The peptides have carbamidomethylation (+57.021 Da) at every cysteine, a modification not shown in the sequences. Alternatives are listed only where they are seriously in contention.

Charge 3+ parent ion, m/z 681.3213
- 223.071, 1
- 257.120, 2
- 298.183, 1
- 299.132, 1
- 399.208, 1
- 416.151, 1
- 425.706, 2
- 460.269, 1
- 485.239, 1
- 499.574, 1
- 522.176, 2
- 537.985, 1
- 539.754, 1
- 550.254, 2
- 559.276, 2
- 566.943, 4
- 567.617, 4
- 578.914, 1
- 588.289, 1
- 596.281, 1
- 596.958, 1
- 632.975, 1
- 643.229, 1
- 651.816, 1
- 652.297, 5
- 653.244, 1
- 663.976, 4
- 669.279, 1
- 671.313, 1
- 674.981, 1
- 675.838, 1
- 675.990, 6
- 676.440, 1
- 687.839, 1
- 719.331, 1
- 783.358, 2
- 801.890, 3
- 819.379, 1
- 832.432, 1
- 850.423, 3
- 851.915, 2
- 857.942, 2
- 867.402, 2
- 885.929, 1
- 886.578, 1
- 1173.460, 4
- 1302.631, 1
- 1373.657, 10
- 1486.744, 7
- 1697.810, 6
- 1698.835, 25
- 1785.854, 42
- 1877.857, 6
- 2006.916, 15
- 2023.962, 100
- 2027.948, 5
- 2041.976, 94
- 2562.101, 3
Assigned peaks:
m/z 460.269: y4
m/z 867.402: y7
m/z 559.276: y9^2
m/z 1302.631: y11
m/z 651.816: y11^2
m/z 1373.657: y12
m/z 1486.744: y13
m/z 1698.835: y15
m/z 566.943: y15^3
m/z 1785.854: y16
m/z 257.120: b2
m/z 588.289: b11^2
m/z 652.297: b6-NH3
m/z 1877.857: b17-H2O
m/z 2041.976: p
m/z 416.151: HYD internal
Candidates:
1. QQSPDIAQGLHYDEALEK [0.90]
Mods: none
Molecular formula: C88H136N24O32
Calculated monoisotopic mass: 2040.9752 Da
Share of listed intensity explained: 52%
Cleavages seen: 8 of 17
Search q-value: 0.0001
Source protein: S-adenosylmethionine synthase (PDIGIT_LOCUS8269, A0A9W4UFV8)
Position in protein: 108-125
Precursor neutral mass: 2040.942 Da
Cleavage: one end was not made by the enzyme
Residues whose order the peaks leave open: P4-D5, Q8-G9, L10-H11, Y12-E14, A15-K18

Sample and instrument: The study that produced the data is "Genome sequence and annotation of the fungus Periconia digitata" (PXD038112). The sample derives from Periconia digitata. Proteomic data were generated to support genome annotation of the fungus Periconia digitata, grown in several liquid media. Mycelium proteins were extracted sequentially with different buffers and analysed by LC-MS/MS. Recorded for this sample: strain: Y3 (CNCM I-4278); material: mycelium. The proteins were cleaved with trypsin. Instrument | timsTOF Pro.